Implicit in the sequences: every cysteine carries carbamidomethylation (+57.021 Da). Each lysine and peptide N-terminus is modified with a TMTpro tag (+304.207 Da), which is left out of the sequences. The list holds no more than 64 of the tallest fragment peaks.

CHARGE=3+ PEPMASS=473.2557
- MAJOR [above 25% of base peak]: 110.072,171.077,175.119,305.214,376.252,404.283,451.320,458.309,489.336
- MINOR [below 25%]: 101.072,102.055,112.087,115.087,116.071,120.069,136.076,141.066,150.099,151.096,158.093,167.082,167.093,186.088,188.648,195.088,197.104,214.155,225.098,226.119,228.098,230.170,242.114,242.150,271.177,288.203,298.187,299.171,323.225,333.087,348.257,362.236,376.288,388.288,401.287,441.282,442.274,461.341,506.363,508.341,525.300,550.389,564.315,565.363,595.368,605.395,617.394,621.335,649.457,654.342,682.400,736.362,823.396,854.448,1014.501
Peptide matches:
1. VCGN[+0.9840]SHGLIR (0.99)
Elemental formula: C53[13C]7H101N17[15N]2O18S; Calculated monoisotopic mass: 1416.7468 Da; Bonds covered: 9 of 9; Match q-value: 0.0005; Precursor neutral mass: 1416.745 Da; Order not shown by the fragments: none
Ions assigned:
175.119 → y1 +R
288.203 → y2 +I
401.287 → y3 +L
458.309 → y4 +G
595.368 → y5 +H
298.187 → y5^2
682.400 → y6 +S
854.448 → y8 +GN[+0.9840]
404.283 → b1 +V
564.315 → b2 +C
621.335 → b3 +G
736.362 → b4 +N[+0.9840]
823.396 → b5 +S
158.093 → y1-NH3
271.177 → y2-NH3
441.282 → y4-NH3
376.288 → a1
167.093 → internal-HG-CO
195.088 → internal-HG
197.104 → internal-SH-CO
225.098 → internal-SH
333.087 → internal-CGN[+0.9840]
110.072 → imm(H)
112.087 → imm(R-NH3)
305.214 → whole tag

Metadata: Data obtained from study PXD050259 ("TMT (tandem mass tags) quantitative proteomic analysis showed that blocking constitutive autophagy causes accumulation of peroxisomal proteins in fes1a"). The sample is from Arabidopsis thaliana. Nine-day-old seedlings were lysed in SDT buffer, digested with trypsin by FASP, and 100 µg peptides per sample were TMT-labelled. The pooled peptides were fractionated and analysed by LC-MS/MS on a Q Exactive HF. Experimental condition: material: seedlings; medium: MS solid medium. The protein sample was treated with trypsin for digestion. Mass spectrometer: Q Exactive HF. Fragmentation method: HCD.